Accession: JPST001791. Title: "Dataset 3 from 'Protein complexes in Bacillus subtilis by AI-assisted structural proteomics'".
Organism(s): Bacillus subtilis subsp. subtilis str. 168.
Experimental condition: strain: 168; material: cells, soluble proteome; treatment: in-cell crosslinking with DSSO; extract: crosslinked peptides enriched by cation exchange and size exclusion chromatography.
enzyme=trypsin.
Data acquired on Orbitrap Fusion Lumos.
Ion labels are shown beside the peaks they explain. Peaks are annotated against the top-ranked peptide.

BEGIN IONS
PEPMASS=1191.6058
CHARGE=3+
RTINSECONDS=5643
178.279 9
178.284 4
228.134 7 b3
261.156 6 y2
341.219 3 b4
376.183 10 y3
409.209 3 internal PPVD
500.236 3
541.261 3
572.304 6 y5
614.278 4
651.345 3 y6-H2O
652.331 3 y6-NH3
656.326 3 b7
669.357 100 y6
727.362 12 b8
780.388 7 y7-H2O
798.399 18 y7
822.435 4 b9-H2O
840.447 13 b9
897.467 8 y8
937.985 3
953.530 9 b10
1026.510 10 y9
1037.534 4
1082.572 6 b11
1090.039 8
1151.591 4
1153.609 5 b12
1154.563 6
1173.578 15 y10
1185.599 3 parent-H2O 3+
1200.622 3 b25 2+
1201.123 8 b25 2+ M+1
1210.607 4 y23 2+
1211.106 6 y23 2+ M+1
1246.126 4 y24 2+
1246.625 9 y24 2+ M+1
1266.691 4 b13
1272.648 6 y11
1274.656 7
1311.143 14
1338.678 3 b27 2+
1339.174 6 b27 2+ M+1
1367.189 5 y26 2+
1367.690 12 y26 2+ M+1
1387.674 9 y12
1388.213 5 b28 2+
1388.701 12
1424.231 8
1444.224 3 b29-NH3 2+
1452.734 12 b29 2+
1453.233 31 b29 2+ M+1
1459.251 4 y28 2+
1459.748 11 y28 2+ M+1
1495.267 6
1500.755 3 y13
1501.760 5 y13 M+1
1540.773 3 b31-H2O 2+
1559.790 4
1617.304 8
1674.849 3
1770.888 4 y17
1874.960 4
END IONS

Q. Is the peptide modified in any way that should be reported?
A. The answer is no.

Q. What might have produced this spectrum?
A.
  GGIIDEAALLEALENGHVAGAALDVFEVEPPVDNK - confident, 99%

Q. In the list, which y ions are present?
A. y2, y3, y5, y6, y7, y8, y9, y10, y11, y12, y13, y17, y23, y24, y26 and y28.

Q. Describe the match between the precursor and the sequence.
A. Calculation gives m/z 1191.6088, hence an error of -2.5 ppm.

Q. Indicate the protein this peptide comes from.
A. D-3-phosphoglycerate dehydrogenase (serA, P35136), residues 230 to 264.

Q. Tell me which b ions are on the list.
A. b3, b4, b7, b8, b9, b10, b11, b12, b13, b25, b27, b28 and b29.